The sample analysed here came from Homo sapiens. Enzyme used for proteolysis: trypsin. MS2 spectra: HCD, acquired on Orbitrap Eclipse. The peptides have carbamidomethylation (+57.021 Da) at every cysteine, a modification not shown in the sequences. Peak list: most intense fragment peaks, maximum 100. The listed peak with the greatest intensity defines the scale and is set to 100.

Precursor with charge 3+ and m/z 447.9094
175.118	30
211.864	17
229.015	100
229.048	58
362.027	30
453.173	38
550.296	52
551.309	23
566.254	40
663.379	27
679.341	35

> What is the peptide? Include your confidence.
DAHELILDFIR
P(correct): 99%

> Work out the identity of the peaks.
175.118: y1
453.173: b4
550.296: y4
566.254: b5
663.379: y5
679.341: b6

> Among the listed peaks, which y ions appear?
y1, y4 and y5.

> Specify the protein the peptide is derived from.
Protein spire homolog 2 (SPIRE2, Q8WWL2), residues 309 to 319.

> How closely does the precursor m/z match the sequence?
theoretical_mz=447.9102; error=-1.8 ppm.